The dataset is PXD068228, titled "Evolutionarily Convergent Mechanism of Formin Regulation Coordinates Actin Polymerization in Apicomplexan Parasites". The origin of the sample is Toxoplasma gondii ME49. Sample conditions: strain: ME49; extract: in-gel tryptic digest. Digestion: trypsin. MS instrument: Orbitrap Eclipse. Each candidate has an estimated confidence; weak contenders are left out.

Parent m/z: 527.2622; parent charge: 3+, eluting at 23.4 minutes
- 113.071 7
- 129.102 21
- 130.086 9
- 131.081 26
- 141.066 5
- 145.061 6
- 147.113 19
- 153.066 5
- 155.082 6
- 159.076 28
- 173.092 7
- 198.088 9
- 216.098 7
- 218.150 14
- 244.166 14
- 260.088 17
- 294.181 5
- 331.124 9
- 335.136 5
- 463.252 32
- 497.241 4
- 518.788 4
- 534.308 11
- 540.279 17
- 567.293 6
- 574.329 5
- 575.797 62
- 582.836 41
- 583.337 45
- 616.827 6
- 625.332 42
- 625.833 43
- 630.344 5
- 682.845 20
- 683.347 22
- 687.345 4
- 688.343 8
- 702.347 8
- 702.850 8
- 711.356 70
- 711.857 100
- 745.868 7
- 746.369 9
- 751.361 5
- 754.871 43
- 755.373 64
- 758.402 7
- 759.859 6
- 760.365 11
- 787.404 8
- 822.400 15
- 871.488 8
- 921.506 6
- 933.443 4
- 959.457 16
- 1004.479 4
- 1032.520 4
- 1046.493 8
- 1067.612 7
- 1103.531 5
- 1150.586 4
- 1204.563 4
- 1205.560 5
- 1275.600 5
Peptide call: ASGDVATRPFDSGTAK
Certainty: 99%
Molecular formula: C66H106N20O25; Calculated monoisotopic mass: 1578.7638 Da; Error: +0.6 ppm; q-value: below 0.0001; Neutral mass: 1578.765 Da; Stretches of unproven order: T7-R8, P9-D11, G13-T14
Annotation: 129.102: y1-H2O | 130.086: y1-NH3 | 131.081: a2 | 141.066: b2-H2O | 145.061: int(SG) | 147.113: y1 | 155.082: int(AT-H2O) | 159.076: b2 | 173.092: int(AT) | 198.088: b3-H2O | 216.098: b3 | 218.150: y2 | 260.088: int(SGD) | 331.124: b4 | 463.252: y5 | 540.279: y10^2 | 575.797: y11^2 | 625.332: y12^2 | 625.833: y12^2+i | 682.845: y13^2 | 683.347: y13^2+i | 702.347: y14-H2O^2 | 702.850: y14-H2O^2+i | 711.356: y14^2 | 711.857: y14^2+i | 745.868: y15-H2O^2 | 746.369: y15-H2O^2+i | 754.871: y15^2 | 755.373: y15^2+i | 822.400: y8 | 1150.586: y11 | 1204.563: b12 | 1205.560: b12+i